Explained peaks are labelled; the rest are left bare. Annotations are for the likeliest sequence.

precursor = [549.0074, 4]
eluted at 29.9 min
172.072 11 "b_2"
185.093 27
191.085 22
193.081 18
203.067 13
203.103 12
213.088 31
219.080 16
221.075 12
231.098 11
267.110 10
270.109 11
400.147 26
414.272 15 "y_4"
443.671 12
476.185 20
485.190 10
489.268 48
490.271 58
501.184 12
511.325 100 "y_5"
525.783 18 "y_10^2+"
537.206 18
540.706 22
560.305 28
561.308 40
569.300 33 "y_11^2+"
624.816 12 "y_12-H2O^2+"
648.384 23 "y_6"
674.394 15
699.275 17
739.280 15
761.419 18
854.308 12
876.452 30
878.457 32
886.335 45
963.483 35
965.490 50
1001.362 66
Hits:
1. NGAEHTSETESSDSIHPPAVK (0.90)
Mods: none | Chemical formula: C90H141N27O37 | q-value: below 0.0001 | Protein match: Eukaryotic translation initiation factor 4 gamma 3 isoform X1 (eif4g3b, A0AC58IL91) | Position in protein: 738-758 | Species: Danio rerio | Neutral mass: 2192.000 Da | Order not shown by the fragments: N1-G2, A3-E10, S12-I15, P18-K21

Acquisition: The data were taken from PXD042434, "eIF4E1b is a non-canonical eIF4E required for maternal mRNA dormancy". Origin (species): Danio rerio. Digest: trypsin. Fragmentation technique: HCD.